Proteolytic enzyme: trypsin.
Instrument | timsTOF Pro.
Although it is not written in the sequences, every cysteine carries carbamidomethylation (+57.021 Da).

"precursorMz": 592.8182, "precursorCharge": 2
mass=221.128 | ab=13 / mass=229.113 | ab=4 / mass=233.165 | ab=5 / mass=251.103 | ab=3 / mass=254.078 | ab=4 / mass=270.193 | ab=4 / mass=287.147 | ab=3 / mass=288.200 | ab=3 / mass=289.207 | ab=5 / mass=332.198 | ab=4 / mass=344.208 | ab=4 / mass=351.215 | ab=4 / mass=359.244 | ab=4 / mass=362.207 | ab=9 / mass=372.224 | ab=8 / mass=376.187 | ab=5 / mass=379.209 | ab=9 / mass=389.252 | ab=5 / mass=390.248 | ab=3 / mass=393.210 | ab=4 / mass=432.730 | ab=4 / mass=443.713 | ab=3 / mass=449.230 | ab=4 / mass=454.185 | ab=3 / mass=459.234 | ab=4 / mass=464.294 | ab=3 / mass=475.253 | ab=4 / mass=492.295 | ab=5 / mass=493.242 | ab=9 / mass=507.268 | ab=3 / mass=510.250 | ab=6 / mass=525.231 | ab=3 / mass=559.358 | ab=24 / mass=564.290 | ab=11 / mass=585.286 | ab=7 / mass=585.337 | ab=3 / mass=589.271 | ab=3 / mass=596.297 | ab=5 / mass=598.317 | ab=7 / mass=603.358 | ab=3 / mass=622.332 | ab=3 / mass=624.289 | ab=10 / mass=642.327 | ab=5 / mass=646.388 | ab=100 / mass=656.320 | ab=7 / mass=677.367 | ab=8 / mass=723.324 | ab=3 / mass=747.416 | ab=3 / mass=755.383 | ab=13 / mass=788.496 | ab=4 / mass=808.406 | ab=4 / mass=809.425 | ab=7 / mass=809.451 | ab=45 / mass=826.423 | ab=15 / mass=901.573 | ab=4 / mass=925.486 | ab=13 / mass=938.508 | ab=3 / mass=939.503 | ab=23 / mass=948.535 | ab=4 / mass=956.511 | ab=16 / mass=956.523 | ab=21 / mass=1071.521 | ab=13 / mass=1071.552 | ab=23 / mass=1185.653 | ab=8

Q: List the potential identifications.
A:
- IDFYSGITLR - 99%

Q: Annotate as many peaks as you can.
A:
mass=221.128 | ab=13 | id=none / mass=229.113 | ab=4 | id=none / mass=233.165 | ab=5 | id=none / mass=251.103 | ab=3 | id=int YS / mass=254.078 | ab=4 | id=none / mass=270.193 | ab=4 | id=y2-H2O / mass=287.147 | ab=3 | id=none / mass=288.200 | ab=3 | id=y2 / mass=289.207 | ab=5 | id=none / mass=332.198 | ab=4 | id=none / mass=344.208 | ab=4 | id=none / mass=351.215 | ab=4 | id=none / mass=359.244 | ab=4 | id=none / mass=362.207 | ab=9 | id=none / mass=372.224 | ab=8 | id=y3-NH3 / mass=376.187 | ab=5 | id=b3 / mass=379.209 | ab=9 | id=none / mass=389.252 | ab=5 | id=y3 / mass=390.248 | ab=3 | id=none / mass=393.210 | ab=4 | id=none / mass=432.730 | ab=4 | id=none / mass=443.713 | ab=3 | id=none / mass=449.230 | ab=4 | id=none / mass=454.185 | ab=3 | id=none / mass=459.234 | ab=4 | id=none / mass=464.294 | ab=3 | id=none / mass=475.253 | ab=4 | id=none / mass=492.295 | ab=5 | id=none / mass=493.242 | ab=9 | id=none / mass=507.268 | ab=3 | id=none / mass=510.250 | ab=6 | id=none / mass=525.231 | ab=3 | id=none / mass=559.358 | ab=24 | id=y5 / mass=564.290 | ab=11 | id=none / mass=585.286 | ab=7 | id=none / mass=585.337 | ab=3 | id=none / mass=589.271 | ab=3 | id=none / mass=596.297 | ab=5 | id=none / mass=598.317 | ab=7 | id=none / mass=603.358 | ab=3 | id=none / mass=622.332 | ab=3 | id=none / mass=624.289 | ab=10 | id=none / mass=642.327 | ab=5 | id=none / mass=646.388 | ab=100 | id=y6 / mass=656.320 | ab=7 | id=none / mass=677.367 | ab=8 | id=none / mass=723.324 | ab=3 | id=none / mass=747.416 | ab=3 | id=none / mass=755.383 | ab=13 | id=none / mass=788.496 | ab=4 | id=none / mass=808.406 | ab=4 | id=none / mass=809.425 | ab=7 | id=none / mass=809.451 | ab=45 | id=y7 / mass=826.423 | ab=15 | id=none / mass=901.573 | ab=4 | id=none / mass=925.486 | ab=13 | id=none / mass=938.508 | ab=3 | id=y8-H2O / mass=939.503 | ab=23 | id=y8-NH3 / mass=948.535 | ab=4 | id=none / mass=956.511 | ab=16 | id=none / mass=956.523 | ab=21 | id=y8 / mass=1071.521 | ab=13 | id=none / mass=1071.552 | ab=23 | id=y9 / mass=1185.653 | ab=8 | id=none

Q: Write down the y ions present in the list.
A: y2, y3, y5, y6, y7, y8 and y9.

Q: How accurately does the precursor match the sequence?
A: Calculation gives m/z 592.8191, hence an error of -1.6 ppm.